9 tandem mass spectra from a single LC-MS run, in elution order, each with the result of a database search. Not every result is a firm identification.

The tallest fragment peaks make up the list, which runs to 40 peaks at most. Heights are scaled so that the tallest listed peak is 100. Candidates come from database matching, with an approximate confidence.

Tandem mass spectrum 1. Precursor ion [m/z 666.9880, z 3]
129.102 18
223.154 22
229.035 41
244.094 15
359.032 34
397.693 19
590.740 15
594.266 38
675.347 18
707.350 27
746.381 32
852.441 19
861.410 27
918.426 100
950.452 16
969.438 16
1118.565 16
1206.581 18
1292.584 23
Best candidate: HINNN(+0.98)LSSSLGDAQDEKR
Confidence: low, 50%
Lower-ranked matches: HIN(+0.98)NNLSSSLGDAQDEKR - very low, 25%; HINN(+0.98)NLSSSLGDAQDEKR - very low, 15%
Protein's organism: Homo sapiens
Annotated peaks under the best match: 918.426 y8, 594.266 b5, 746.381 y6, 707.350 b6, 861.410 y7, 223.154 a2, 397.693 b7^2, 675.347 y5, 1118.565 y10, 244.094 internal QD

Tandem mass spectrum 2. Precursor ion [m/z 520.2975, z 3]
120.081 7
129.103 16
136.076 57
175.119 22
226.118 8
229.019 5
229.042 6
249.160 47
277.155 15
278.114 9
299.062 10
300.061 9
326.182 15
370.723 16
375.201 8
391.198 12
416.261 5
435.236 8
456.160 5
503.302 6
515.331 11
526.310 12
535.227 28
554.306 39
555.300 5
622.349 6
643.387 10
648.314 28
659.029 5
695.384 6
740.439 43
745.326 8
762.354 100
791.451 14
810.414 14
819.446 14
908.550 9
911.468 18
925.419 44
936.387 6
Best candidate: QRPTAPPAPQVLQR
Confidence: very high, 99%
Protein's organism: Homo sapiens | Cleavage: one end was not made by the enzyme
Annotated peaks: 740.439 y6, 554.306 b5, 175.119 y1, 370.723 y6^2, 326.182 b6^2, 819.446 b8, 791.451 a8, 526.310 a5, 515.331 y4, 643.387 y5, 416.261 y3

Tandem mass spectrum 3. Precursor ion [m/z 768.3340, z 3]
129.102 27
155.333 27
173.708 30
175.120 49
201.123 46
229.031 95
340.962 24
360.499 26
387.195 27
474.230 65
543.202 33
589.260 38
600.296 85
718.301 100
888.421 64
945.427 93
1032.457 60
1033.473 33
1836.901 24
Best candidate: DLN(+0.98)KGAPSQDDESGGIEDSPDR
Confidence: high, 90%
Protein's organism: Homo sapiens
Annotated peaks: 718.301 y6, 945.427 y9, 600.296 b6, 474.230 y4, 888.421 y8, 1032.457 y10, 175.120 y1, 201.123 a2, 589.260 y5, 543.202 internal PSQDD, 387.195 y3

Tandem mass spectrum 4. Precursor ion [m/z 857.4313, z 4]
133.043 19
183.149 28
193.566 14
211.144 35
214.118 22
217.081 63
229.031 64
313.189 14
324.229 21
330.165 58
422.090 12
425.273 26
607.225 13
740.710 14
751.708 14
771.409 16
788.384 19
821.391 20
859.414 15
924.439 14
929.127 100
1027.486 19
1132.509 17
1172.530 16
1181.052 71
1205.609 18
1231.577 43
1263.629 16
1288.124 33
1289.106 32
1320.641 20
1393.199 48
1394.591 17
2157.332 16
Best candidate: TDIVGGVPIITPTQKEEVNEC(+57.02)GESIDRN(+0.98)NLK
Confidence: very low, 20%
Lower-ranked matches: TDIVGGVPIITPTQKEEVN(+0.98)EC(+57.02)GESIDRNNLK - very low, 20%; TDIVGGVPIITPTQKEEVNEC(+57.02)GESIDRNN(+0.98)LK - very low, 15%; other - low, 45%
Annotated peaks under the best match: 929.127 y24^3, 1181.052 y20^2, 217.081 b2, 330.165 b3, 1393.199 y24^2, 1231.577 y21^2, 211.144 internal PI, 1288.124 y22^2, 183.149 internal PI-CO, 425.273 internal PIIT, 214.118 internal VN, 324.229 internal PII, 821.391 y21^3, 133.043 imm(C(cam)), 1172.530 y20-NH3^2, 313.189 internal VGGV

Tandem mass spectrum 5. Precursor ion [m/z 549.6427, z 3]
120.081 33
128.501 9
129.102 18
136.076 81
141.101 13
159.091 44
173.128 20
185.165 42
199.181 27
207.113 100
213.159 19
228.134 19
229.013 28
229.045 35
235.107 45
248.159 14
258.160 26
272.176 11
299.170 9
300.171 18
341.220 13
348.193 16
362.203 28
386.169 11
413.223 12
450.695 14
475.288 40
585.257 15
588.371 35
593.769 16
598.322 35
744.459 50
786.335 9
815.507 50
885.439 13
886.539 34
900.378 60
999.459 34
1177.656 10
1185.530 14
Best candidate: VLAGQEYAAK(+27.99)IINTK
Confidence: high, 90%
Protein's organism: Homo sapiens
Annotated peaks: 207.113 internal YA-CO, 136.076 imm(Y), 744.459 y6, 815.507 y7, 235.107 internal YA, 185.165 a2, 475.288 y4, 588.371 y5, 598.322 b6, 886.539 y8, 362.203 y3, 213.159 b2, 228.134 internal AK(+27.99), 129.102 y1-H2O, 248.159 y2, 885.439 b9-H2O, 341.220 b4, 386.169 internal AGQE, 299.170 internal AAK(+27.99)

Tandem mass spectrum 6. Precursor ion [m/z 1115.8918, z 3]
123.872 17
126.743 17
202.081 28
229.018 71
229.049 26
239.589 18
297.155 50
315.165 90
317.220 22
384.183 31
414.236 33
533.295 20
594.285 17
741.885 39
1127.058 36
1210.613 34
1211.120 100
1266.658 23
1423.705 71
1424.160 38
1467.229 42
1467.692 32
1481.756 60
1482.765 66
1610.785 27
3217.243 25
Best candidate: NSLVSPAQEPAPLQTAMEPQTTVVHN(+0.98)ATDGIK
Confidence: moderate, 70%
Lower-ranked matches: NSLVSPAQEPAPLQTAMEPQ(+0.98)TTVVHNATDGIK - very low, 20%; other - very low, 10%
Protein's organism: Homo sapiens
Annotated peaks under the best match: 315.165 b3, 1482.765 y14+i, 1481.756 y14, 297.155 b3-H2O, 1210.613 y23^2, 414.236 b4, 202.081 b2, 1610.785 y15, 317.220 y3, 533.295 y5, 594.285 internal PAQEPA

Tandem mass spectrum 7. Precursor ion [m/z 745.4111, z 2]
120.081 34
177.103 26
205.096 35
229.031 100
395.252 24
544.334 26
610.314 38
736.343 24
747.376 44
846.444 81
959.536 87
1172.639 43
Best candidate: GFLNVIVHSATGFK
Confidence: high, 90%
Protein's organism: Homo sapiens | Cleavage: one end was not made by the enzyme
Annotated peaks: 959.536 y9, 846.444 y8, 747.376 y7, 1172.639 y11, 610.314 y6, 205.096 b2, 120.081 imm(F), 177.103 a2

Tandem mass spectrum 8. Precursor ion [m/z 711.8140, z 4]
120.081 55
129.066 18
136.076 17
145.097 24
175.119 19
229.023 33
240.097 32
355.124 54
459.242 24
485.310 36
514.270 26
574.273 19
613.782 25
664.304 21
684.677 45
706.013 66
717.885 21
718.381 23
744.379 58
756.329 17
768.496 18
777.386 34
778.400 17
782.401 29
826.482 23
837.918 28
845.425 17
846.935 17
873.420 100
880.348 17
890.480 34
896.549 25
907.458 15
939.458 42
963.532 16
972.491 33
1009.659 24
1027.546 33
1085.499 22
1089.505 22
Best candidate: MC(+57.02)DP(+15.99)GMTAFEPEALGNLVEGLDFHR with a sodium ion in place of a proton (+21.982 Da) (unlocalised)
Confidence: very low, 20%
Lower-ranked matches: MC(+57.02)DPGM(+15.99)TAFEPEALGNLVEGLDFHR with a sodium ion in place of a proton (+21.982 Da); the site is not settled - very low, 10%; M(+15.99)C(+57.02)DPGMTAFEPEALGNLVEGLDFHR with a sodium ion in place of a proton (+21.982 Da) (unlocalised) - very low, 5%; other - moderate, 65%
Annotated peaks under the best match: 873.420 y7, 744.379 y6, 120.081 imm(F), 972.491 y8, 459.242 y3, 175.119 y1, 574.273 y4

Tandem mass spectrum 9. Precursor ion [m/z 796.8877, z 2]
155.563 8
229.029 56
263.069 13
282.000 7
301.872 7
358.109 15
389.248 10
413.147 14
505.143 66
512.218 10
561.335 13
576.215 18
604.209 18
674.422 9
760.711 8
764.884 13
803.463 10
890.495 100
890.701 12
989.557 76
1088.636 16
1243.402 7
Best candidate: C(+39.99)VDM(+15.99)VVSELTATIR
Confidence: moderate, 70%
Lower-ranked matches: other - very low, 30%
Annotated peaks: 890.495 y8, 989.557 y9, 505.143 b4, 604.209 b5, 576.215 a5, 1088.636 y10, 358.109 b3, 561.335 y5, 764.884 p-CH4SO^2, 263.069 internal DM(+15.99), 389.248 y3, 803.463 y7, 674.422 y6

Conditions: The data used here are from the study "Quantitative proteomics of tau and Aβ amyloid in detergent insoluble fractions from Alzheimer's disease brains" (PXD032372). Organism: Homo sapiens. The sample: material: frontal cortex; clinical group: Alzheimer's disease. The peptides come from proteins digested with trypsin. Acquired on Orbitrap Eclipse with HCD.